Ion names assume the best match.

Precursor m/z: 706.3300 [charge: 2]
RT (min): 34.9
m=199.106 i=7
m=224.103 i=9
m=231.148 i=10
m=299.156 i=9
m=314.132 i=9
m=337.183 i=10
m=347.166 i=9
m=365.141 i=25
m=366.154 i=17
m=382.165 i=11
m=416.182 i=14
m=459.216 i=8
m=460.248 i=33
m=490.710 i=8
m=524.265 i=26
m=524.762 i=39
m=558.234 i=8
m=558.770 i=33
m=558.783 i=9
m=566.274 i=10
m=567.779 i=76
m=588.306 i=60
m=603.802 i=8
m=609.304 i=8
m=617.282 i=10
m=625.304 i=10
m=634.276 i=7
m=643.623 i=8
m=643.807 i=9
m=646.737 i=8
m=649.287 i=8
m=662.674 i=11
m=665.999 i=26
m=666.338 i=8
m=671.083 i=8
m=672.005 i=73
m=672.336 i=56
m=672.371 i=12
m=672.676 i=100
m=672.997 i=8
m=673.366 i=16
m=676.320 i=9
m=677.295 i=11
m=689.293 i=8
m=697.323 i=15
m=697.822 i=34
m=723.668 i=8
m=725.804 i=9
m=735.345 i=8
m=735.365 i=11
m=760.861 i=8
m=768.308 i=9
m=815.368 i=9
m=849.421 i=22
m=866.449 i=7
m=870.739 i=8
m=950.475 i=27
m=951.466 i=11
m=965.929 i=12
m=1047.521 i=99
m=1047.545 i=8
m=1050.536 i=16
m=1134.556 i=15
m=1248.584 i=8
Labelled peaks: y3 +DGR = 347.166; y4 +I = 460.248; y5 +Q = 588.306; y6 +F = 735.365; y7 +N = 849.421; y8 +T = 950.475; y9 +P = 1047.521; y9 2+ = 524.265; y10 +S = 1134.556; y10 2+ = 567.779; y11 +N = 1248.584; b3 +YNS = 365.141; b6 +PTN = 677.295; y10-H2O 2+ = 558.770; p-H2O 2+ = 697.323; p-NH3 2+ = 697.822; PT internal = 199.106
Candidate peptides:
1) YNSPTNFQIDGR	near certain
Modifications: none; Formula: C61H90N18O21; Calculated monoisotopic mass: 1410.6528 Da; Explained intensity: 42%; Cleavages seen: 9 of 11; Protein match: Interferon-induced protein 44 (IFI44, Q8TCB0); Protein positions: 108-119; Taxon: Homo sapiens

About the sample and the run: The sample originates from Homo sapiens. Experimental condition: material: esophagogastric junction tissue. The sample was digested using trypsin. The peptides were measured on autoflex.